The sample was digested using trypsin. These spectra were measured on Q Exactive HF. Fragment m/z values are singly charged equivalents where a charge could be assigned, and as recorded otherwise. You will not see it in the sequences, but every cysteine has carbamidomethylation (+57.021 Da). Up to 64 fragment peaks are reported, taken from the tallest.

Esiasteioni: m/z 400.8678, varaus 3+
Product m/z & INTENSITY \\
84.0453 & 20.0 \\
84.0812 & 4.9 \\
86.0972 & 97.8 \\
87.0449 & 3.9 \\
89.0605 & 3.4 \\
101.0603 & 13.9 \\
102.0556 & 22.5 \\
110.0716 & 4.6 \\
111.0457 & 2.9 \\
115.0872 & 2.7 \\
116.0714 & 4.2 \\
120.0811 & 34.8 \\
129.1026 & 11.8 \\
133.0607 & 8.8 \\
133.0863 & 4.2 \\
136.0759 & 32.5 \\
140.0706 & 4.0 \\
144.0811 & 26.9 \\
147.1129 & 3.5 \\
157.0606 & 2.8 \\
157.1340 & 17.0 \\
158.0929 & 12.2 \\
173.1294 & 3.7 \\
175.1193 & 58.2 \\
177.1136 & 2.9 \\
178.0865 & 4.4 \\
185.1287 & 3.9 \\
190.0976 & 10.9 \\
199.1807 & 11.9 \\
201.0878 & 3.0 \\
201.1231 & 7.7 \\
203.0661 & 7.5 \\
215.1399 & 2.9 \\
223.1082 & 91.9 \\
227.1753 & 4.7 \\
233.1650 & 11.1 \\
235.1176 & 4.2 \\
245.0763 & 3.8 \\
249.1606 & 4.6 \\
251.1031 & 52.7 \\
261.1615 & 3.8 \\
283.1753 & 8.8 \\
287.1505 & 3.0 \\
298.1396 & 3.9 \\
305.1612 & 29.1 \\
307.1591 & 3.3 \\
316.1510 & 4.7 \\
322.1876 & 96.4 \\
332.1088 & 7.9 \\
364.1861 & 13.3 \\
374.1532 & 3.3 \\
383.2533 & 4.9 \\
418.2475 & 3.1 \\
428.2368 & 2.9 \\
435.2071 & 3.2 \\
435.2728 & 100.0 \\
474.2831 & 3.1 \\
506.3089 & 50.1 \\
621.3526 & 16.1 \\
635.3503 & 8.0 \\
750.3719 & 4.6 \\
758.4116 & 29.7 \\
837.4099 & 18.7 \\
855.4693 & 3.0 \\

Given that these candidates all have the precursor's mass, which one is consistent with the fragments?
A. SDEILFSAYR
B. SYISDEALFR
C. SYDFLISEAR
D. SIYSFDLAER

B, i.e. SYISDEALFR. Matched b and y ions stand at 3 for A, 9 for B, 2 for C and 5 for D.

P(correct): 0.99
Annotated peaks: 175.12 = y1 | 322.19 = y2 | 435.27 = y3 | 506.31 = y4 | 635.35 = y5 | 750.37 = y6 | 837.41 = y7 | 251.10 = b2 | 364.19 = b3 | 158.09 = y1-NH3 | 305.16 = y2-NH3 | 418.25 = y3-NH3 | 223.11 = a2 | 157.13 = int(AL-CO) | 173.13 = int(IS-CO) | 185.13 = int(AL) | 201.09 = int(EA) | 201.12 = int(IS) | 203.07 = int(SD) | 233.17 = int(LF-CO) | 245.08 = int(DE) | 261.16 = int(LF) | 298.14 = int(ISD-H2O) | 316.15 = int(ISD) | 332.11 = int(SDE) | 84.05 = E-H2O immonium | 86.10 = L/I immonium | 102.06 = E immonium | 120.08 = F immonium | 136.08 = Y immonium